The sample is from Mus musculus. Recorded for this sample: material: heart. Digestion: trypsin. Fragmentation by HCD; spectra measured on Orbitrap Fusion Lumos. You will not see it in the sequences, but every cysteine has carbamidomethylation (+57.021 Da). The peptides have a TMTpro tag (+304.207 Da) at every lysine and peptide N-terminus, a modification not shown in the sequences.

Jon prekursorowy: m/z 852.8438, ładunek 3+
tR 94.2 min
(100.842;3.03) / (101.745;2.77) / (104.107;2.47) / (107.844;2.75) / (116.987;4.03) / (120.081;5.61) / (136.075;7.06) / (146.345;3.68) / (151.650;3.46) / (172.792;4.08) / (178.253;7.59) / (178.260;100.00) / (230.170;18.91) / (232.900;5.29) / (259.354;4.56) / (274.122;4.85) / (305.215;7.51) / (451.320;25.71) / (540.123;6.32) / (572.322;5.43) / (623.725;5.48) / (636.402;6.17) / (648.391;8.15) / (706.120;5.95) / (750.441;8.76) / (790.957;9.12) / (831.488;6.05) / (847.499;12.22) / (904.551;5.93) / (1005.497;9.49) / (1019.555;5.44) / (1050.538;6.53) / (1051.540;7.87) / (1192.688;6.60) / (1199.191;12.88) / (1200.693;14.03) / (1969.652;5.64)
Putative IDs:
1) TIEELEKELLNGQK (99%)
Molecular formula: C95[13C]21H197N21[15N]6O35; Precursor error: +4.1 ppm; Share of listed intensity explained: 23%; Bonds covered: 7 of 13; Protein's organism: Mus musculus; Measured neutral mass: 2555.510 Da; Order taken from the database: T1-E3, E4-E6, K7-E8, G12-Q13
Assignments:
451.32,y1+
636.40,y3+
750.44,y4+
648.39,b3+
1019.56,b6+
790.96,b8++
847.50,b9++
305.22,whole tag